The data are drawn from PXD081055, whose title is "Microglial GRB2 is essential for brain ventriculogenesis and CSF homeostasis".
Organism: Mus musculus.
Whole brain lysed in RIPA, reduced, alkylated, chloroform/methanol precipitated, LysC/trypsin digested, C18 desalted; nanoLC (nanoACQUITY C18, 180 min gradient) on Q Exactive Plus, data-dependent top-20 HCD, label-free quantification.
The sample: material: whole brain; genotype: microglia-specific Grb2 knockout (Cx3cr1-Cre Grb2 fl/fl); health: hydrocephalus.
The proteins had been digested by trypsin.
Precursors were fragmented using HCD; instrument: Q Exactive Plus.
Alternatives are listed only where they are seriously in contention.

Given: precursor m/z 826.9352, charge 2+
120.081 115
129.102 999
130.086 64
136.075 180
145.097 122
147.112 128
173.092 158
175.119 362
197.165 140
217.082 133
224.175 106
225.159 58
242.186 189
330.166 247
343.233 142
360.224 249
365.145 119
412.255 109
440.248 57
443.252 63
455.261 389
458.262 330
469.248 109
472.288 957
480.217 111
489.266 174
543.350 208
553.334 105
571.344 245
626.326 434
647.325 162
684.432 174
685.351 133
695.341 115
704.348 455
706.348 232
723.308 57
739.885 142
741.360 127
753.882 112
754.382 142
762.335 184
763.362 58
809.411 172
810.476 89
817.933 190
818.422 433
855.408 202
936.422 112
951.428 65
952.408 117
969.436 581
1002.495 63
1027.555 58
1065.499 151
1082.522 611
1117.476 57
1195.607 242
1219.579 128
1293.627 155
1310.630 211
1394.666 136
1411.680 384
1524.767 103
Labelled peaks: y1 (147.112), y3 (360.224), y4 (489.266), y5 (626.326), y6 (741.360), y8 (969.436), y9 (1082.522), y10 (1195.607), y11 (1310.630), y12 (1411.680), y12++ (706.348), y13 (1524.767), b2 (242.186), b3 (343.233), b4 (458.262), b5 (571.344), b6 (684.432), b11++ (647.325), b12++ (704.348), b13++ (753.882), y1-H2O (129.102), y1-NH3 (130.086), y8-H2O (951.428), y8-NH3 (952.408), y9-NH3 (1065.499), y12-NH3 (1394.666), b2-H2O (224.175), b2-NH3 (225.159), b4-H2O (440.248), b5-H2O (553.334), b12-H2O++ (695.341), a5 (543.350), precursor-H2O++ (817.933), precursor-NH3++ (818.422), internal TD (217.082), internal LTD (330.166), internal LTDI (443.252), internal IINN (455.261), internal HENV (480.217), b13++ isotope (754.382)
Putative IDs:
- KLTDIINNDHENVK, secure
Modified residues: none
Molecular formula: C70H117N21O25
Calculated monoisotopic mass: 1651.8529 Da
Mass error: +1.8 ppm
Backbone bonds with an ion: 12 of 13
Species: Mus musculus
Measured neutral mass: 1651.856 Da